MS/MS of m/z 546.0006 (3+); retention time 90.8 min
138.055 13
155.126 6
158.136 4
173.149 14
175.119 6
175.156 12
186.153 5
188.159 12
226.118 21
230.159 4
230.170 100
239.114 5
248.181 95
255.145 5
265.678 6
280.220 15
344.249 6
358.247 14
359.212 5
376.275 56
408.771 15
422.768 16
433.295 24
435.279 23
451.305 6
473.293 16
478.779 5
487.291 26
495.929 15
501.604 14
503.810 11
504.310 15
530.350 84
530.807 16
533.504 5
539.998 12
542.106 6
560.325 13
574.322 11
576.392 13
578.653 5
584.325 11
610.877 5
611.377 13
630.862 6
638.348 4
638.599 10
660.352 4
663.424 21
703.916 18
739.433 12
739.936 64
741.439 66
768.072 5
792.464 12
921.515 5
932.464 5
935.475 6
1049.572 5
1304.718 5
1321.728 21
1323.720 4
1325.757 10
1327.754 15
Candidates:
1. (tmt)-K(tmt)QEESSLK(tmt) (prob. 99%)
Modifications: a TMT 6/10/11-plex tag on the N-terminus, a TMT 6/10/11-plex tag on K1 and a TMT 6/10/11-plex tag on K8
Molecular formula: C63[13C]12H129N14[15N]3O22
Calculated monoisotopic mass: 1634.9812 Da
Cleavages seen: 7 of 7
Source protein: Serine/threonine-protein kinase WNK1 (WNK1, Q9H4A3)
Position in protein: 583-590
Organism: Homo sapiens
Precursor neutral mass: 1634.980 Da
Order not shown by the fragments: none
Matched peaks:
230.170 → cleaved tag
358.247 → b2++
376.275 → y1
422.768 → b3++
478.779 → b4-NH3++
487.291 → b4++
530.807 → b5++
539.998 → parent-H2O+++
574.322 → b6++
576.392 → y3
630.862 → b7++
663.424 → y4
792.464 → y5
921.515 → y6
1049.572 → y7

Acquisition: Sample species: Homo sapiens. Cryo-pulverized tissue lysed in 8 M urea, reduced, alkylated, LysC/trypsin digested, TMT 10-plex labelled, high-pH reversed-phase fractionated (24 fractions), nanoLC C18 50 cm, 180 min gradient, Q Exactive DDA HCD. Recorded for this sample: material: lung tissue; clinical group: never-smoker lung adenocarcinoma without EGFR or ALK alteration; extract: tryptic peptides, high-pH reversed-phase fraction, global proteome; fraction: 20. Protease: trypsin. Acquisition details: instrument Q Exactive, fragmentation HCD.